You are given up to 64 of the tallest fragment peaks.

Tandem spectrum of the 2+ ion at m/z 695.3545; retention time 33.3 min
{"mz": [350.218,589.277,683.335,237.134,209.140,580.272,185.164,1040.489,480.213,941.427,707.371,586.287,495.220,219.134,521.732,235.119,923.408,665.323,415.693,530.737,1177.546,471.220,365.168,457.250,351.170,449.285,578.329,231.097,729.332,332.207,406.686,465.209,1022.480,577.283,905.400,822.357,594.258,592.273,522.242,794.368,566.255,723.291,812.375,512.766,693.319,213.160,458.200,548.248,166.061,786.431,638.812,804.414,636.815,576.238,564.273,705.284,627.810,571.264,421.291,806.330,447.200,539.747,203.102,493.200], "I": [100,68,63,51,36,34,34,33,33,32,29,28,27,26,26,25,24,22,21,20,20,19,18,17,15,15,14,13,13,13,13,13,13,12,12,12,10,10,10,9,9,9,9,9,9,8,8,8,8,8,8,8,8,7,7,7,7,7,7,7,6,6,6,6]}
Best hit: LVHVEEPHTETV
Conf.: firm
Modifications: none | Chemical formula: C61H96N16O21 | Calculated monoisotopic mass: 1388.6936 Da | Share of listed intensity explained: 70% | Bond coverage: 9 of 11 | Source protein: Alpha-2-macroglobulin (A2M, P01023) | Species: Homo sapiens | Precursor neutral mass: 1388.694 Da | Termini: one end was not made by the enzyme | Order taken from the database: H8-E10
Ion assignments: a2 185.164; int TE-28 203.102; int VH-28 209.140; b2 213.160; y2 219.134; int TE 231.097; int PH 235.119; int VH 237.134; b3-18 332.207; b3 350.218; a4 421.291; b4 449.285; int EPHT 465.209; int HVEE 495.220; b9-18(2+) 512.766; int PHTET 566.255; b10-18(2+) 577.283; b5 578.329; y10-18(2+) 580.272; y5 586.287; y10(2+) 589.277; b11-18(2+) 627.810; b11(2+) 636.815; y11(2+) 638.812; y6-18 665.323; y6 683.335; b6 707.371; y7-18 794.368; y7 812.375; y8-18 923.408; y8 941.427; y9-18 1022.480; y9 1040.489; y10 1177.546

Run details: Sample origin: Homo sapiens. Experimental condition: material: L-PRF conditioned medium; extract: conditioned medium, 3 kDa ultrafiltration. Proteins were cut into peptides with trypsin. Which instrument and fragmentation? LTQ Orbitrap Elite and HCD.